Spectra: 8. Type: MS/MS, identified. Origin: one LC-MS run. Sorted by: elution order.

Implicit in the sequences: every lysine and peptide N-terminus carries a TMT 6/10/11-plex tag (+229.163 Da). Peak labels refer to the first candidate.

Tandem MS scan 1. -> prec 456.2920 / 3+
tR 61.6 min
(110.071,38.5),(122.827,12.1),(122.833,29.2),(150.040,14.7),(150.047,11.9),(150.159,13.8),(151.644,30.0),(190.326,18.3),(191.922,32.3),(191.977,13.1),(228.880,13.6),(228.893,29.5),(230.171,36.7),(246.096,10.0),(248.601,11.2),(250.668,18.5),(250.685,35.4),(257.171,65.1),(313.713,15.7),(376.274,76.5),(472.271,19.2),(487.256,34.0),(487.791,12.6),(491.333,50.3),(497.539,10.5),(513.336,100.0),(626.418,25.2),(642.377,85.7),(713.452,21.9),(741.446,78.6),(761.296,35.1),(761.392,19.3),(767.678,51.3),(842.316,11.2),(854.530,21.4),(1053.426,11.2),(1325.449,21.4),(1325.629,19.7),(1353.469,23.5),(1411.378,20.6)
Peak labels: Imm-H at 110.071 | cleaved tag at 230.171 | y_2++ at 257.171 | y_3++ at 313.713 | y_1 at 376.274 | b_3 at 472.271 | y_2 at 513.336 | y_3 at 626.418 | b_5 at 642.377 | a_6 at 713.452 | b_6 at 741.446 | b_7 at 854.530
Best hit: QGGLGVIHK (near certain, 98%)
Backbone bonds with an ion: 5 of 8

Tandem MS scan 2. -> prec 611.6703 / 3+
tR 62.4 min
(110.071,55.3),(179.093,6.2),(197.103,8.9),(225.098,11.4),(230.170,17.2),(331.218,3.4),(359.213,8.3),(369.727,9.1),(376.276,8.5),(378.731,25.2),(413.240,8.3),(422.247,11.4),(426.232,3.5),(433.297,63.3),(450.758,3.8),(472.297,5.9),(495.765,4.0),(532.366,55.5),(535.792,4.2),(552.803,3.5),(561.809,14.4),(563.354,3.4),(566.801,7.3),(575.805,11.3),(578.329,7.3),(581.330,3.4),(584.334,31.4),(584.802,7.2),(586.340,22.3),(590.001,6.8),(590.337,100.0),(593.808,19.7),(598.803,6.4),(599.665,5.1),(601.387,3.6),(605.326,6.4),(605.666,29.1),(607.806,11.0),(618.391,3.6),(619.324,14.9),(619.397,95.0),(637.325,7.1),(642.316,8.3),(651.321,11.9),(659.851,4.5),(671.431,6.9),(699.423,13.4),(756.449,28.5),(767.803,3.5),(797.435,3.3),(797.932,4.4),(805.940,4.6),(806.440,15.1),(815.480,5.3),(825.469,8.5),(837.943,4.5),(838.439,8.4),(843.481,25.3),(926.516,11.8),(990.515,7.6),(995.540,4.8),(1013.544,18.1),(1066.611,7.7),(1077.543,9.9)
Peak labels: Imm-H at 110.071 | int(SH-CO) at 197.103 | int(SH) at 225.098 | cleaved tag at 230.170 | a_1 at 331.218 | b_1 at 359.213 | y_5-H2O++ at 369.727 | y_1 at 376.276 | y_5++ at 378.731 | y_6-H2O++ at 413.240 | y_6++ at 422.247 | y_2 at 433.297 | b_2 at 472.297 | y_7++ at 495.765 | y_3 at 532.366 | b_3 at 586.340 | precursor-CH4SO+++ at 590.337 | b_9-H2O++ at 598.803 | y_4-H2O at 601.387 | precursor-H2O+++ at 605.666 | b_9++ at 607.806 | y_4 at 619.397 | b_10-H2O++ at 642.316 | b_10++ at 651.321 | a_4 at 671.431 | b_4 at 699.423 | b_5 at 756.449 | a_6 at 815.480 | b_6-H2O at 825.469 | b_6 at 843.481 | b_7-CH4SO at 926.516 | b_7 at 990.515 | b_8-CH4SO at 1013.544 | b_8 at 1077.543
Best hit: ELNIGSM[Oxidation]SHSVGK (near certain, 99%)
Backbone bonds with an ion: 12 of 12

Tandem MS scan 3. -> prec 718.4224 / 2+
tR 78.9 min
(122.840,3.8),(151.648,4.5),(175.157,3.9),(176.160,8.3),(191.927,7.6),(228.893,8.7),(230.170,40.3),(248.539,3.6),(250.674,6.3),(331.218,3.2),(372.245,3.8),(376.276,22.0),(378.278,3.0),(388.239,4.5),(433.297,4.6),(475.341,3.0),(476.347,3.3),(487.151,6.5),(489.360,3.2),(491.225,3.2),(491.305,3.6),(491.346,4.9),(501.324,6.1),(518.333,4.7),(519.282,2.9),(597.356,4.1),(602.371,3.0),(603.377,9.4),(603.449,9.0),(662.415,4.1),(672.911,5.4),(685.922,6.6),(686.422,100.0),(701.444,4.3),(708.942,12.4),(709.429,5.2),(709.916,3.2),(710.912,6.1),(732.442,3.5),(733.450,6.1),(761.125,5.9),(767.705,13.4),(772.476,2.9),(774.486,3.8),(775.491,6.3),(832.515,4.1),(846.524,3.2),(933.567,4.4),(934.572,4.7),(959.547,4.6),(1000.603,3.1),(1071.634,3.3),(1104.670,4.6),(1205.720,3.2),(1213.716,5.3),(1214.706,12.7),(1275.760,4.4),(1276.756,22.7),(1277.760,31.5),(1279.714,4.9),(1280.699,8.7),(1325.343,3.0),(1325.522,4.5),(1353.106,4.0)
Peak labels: cleaved tag at 230.170 | b_2 at 372.245 | y_1 at 376.276 | y_2 at 433.297 | b_3 at 519.282 | b_5-CH4SO at 597.356 | precursor-CH4SO++ at 686.422 | y_5-NH3 at 701.444 | y_6 at 775.491 | y_7 at 846.524 | y_9-CH4SO at 1000.603 | y_10-CH4SO at 1071.634
Best hit: AAM[Oxidation]AAGTALGK (very likely, 90%)
Backbone bonds with an ion: 6 of 10
Likely co-fragmented peptide: TGITVAGEVK, 2+, precursor 716.94. Ions: b_2 at 388.239 | y_2 at 475.341 | b_3 at 501.324 | b_4 at 602.371 | y_5 at 732.442 | b_6 at 772.476

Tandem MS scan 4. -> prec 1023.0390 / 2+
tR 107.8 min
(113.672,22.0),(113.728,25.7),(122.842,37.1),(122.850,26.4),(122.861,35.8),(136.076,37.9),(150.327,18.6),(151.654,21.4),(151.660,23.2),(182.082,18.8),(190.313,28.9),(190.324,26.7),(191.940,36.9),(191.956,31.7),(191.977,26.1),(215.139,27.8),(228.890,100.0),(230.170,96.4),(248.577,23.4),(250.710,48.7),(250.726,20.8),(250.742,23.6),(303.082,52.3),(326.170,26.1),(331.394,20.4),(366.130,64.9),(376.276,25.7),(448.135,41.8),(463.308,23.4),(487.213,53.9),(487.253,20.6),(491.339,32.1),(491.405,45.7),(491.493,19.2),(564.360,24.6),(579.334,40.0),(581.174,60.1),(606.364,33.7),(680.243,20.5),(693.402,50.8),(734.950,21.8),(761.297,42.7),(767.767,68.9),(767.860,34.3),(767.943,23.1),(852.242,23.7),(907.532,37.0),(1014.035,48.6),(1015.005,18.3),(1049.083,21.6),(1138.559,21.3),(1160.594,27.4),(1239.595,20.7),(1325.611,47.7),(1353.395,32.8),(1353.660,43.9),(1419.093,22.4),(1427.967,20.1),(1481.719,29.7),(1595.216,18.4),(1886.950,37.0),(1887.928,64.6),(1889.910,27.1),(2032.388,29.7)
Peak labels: cleaved tag at 230.170 | y_1 at 376.276 | y_2 at 463.308 | y_3 at 564.360 | b_3 at 579.334 | y_4 at 693.402 | y_6 at 907.532 | precursor-H2O++ at 1014.035 | b_9 at 1239.595 | y_10 at 1353.660 | b_11 at 1481.719
Best hit: TFTLSEDDTIETSK (near certain, 99%)
Backbone bonds with an ion: 8 of 13

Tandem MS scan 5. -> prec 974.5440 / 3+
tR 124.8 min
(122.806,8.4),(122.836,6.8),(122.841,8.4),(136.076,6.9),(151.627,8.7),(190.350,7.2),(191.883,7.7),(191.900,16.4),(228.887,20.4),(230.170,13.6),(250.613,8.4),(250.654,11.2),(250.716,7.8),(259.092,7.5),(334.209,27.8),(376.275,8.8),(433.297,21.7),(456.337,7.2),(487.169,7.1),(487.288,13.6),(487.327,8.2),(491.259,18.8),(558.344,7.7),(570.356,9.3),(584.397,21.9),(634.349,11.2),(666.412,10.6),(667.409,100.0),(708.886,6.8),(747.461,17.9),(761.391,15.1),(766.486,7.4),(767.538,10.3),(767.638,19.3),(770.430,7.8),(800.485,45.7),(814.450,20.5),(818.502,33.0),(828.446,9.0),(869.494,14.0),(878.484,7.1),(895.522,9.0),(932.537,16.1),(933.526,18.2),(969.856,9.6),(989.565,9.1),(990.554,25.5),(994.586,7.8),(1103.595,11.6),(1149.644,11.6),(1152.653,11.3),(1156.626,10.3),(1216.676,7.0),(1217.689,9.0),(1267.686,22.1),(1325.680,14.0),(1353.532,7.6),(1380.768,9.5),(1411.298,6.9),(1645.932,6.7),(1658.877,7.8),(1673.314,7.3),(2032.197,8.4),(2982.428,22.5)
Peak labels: Imm-Y at 136.076 | cleaved tag at 230.170 | y_1 at 376.275 | b_3 at 558.344 | b_5 at 770.430 | y_5 at 800.485 | b_6 at 869.494 | b_8 at 1103.595 | y_8 at 1149.644 | b_9 at 1216.676 | b_9 isotope at 1217.689
Best hit: TNLPDVYAIGDATLVYSVPAQQK (very likely, 90%)
Backbone bonds with an ion: 8 of 22

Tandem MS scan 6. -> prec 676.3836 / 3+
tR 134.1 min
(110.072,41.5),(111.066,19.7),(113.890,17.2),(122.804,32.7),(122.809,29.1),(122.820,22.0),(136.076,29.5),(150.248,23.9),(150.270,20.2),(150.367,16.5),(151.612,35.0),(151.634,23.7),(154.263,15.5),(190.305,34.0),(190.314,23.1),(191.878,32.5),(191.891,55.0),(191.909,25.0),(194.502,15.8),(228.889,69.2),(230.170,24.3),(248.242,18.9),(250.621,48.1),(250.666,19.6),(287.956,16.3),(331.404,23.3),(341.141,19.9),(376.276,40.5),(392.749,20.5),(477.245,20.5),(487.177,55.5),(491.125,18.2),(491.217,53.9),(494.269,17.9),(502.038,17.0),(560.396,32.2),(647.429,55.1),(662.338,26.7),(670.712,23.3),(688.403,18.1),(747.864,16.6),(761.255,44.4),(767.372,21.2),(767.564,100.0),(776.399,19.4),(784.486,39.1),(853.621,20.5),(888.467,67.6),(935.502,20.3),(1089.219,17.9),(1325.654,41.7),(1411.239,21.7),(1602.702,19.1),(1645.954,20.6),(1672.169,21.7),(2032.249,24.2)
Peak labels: Imm-H at 110.072 | cleaved tag at 230.170 | y_1 at 376.276 | y_5++ at 392.749 | y_3 at 560.396 | y_4 at 647.429 | precursor-NH3+++ at 670.712 | y_5 at 784.486 | b_6 at 888.467
Best hit: GMIDELVANAHSALK (very likely, 90%)
Backbone bonds with an ion: 5 of 14

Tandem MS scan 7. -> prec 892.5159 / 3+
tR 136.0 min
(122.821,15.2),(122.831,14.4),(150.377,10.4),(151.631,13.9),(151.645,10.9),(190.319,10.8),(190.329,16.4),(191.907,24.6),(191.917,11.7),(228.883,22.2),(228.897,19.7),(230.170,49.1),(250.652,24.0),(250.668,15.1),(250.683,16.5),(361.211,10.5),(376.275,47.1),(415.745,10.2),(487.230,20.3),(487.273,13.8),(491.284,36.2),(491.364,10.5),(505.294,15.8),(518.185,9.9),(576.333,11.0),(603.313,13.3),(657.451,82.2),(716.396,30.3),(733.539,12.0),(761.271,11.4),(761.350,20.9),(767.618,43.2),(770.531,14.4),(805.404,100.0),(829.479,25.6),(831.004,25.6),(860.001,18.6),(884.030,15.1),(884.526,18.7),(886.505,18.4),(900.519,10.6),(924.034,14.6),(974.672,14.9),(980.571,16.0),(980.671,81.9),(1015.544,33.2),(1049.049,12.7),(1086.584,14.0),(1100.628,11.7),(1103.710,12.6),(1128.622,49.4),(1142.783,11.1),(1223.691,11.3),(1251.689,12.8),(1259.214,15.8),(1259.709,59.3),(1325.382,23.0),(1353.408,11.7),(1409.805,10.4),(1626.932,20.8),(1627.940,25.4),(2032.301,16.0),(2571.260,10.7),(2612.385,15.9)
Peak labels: cleaved tag at 230.170 | b_1 at 361.211 | y_1 at 376.275 | b_3 at 603.313 | b_4 at 716.396 | y_2 at 733.539 | b_5 at 829.479 | y_11++ at 831.004 | precursor-H2O+++ at 886.505 | b_6 at 900.519 | y_13++ at 924.034 | y_4 at 974.672 | y_14++ at 980.571 | b_7 at 1015.544 | b_8 at 1086.584 | y_5 at 1103.710
Best hit: MNQILADATGQTVEQIKK (near certain, 99%)
Backbone bonds with an ion: 11 of 17

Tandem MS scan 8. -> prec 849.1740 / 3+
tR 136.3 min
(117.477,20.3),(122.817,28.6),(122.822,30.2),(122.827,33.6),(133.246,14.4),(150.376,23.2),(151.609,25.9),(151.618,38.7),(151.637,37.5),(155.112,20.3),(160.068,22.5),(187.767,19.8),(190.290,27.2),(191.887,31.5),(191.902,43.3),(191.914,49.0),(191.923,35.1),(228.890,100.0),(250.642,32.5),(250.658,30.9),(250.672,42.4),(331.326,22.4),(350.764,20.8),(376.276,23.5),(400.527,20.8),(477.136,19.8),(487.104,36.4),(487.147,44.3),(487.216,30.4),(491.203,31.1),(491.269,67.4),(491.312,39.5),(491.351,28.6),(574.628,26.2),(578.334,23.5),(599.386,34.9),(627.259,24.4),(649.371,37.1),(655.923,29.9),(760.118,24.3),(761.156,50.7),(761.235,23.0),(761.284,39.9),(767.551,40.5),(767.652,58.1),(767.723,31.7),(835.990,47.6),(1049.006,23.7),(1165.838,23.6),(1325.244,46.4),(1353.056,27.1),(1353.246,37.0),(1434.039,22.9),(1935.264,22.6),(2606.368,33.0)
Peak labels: b_2++ at 350.764 | y_1 at 376.276 | y_3 at 578.334 | b_7++ at 599.386 | y_4 at 649.371 | b_8++ at 655.923 | b_12++ at 835.990
Best hit: KLPAVETLGSTDIIASDK (very likely, 90%)
Backbone bonds with an ion: 7 of 17

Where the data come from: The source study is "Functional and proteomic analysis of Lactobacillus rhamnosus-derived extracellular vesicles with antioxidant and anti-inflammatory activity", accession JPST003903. The biological source of the sample is Lacticaseibacillus rhamnosus. The study compares the proteomes of naturally secreted extracellular vesicles (EVs) and artificially generated cell-derived vesicles (CDVs) from a water kefir isolate of Lactobacillus rhamnosus. The vesicle types were also compared in antioxidant and anti-inflammatory cell assays. Six samples were TMT 6-plex labelled and pooled into one LC-MS/MS run. Vesicles lysed in 8 M urea, reduced with DTT, alkylated with iodoacetamide, trypsin digested, C18 desalted, TMT 6-plex labelled and pooled; nano-LC on PepMap C18 50 cm, 180 min gradient, Orbitrap Exploris 480. Conditions of this sample: strain: BS-Pro-8 (KCTC 15876BP); material: bacterial vesicles (extracellular vesicles and cell-derived vesicles, pooled); method: TMT 6-plex, nano-LC C18, Orbitrap Exploris 480; tmt channels: extracellular vesicles and cell-derived vesicles. Proteolytic enzyme: trypsin. The fragments were produced by HCD.